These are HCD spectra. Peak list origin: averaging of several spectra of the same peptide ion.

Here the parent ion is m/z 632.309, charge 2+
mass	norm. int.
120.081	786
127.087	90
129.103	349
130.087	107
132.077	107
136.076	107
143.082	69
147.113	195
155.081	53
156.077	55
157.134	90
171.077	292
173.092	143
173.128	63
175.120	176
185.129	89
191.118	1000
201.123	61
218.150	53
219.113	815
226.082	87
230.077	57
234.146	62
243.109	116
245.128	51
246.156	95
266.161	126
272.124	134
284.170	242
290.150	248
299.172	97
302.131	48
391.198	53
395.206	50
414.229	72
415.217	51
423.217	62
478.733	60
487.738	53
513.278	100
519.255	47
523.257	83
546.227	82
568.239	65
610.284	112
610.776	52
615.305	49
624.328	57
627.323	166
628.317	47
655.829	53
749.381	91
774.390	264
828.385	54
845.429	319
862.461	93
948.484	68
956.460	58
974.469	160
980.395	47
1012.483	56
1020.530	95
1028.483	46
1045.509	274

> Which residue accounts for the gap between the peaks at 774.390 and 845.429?
The residue mass of alanine (A) is 71.037, which matches the gap of 71.039.

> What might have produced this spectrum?
AFAEAFNTQHK, probability 0.99

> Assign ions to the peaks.
191.118 -> a2 | 219.113 -> b2 | 120.081 -> imm(F) | 129.103 -> y1-H2O | 845.429 -> y7 | 1045.509 -> y9 | 774.390 -> y6 | 290.150 -> b3 | 284.170 -> y2 | 147.113 -> y1 | 627.323 -> y5 | 974.469 -> y8 | 272.124 -> int AEA | 266.161 -> y2-H2O | 130.087 -> y1-NH3 | 513.278 -> y4 | 523.257 -> y9^2 | 423.217 -> y7^2 | 478.733 -> y8-H2O^2 | 956.460 -> y8-H2O | 487.738 -> y8^2 | 395.206 -> y3-NH3 | 628.317 -> y5 isotope | 1028.483 -> y9-NH3

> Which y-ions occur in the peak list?
y1, y2, y4, y5, y6, y7, y8 and y9.

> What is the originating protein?
Flagellar hook-associated protein 1 (flgK, P33235), residues 304 to 314.

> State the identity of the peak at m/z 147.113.
The ion y1 gives the peak at m/z 147.113; it corresponds to the last residue (K), charge 1+.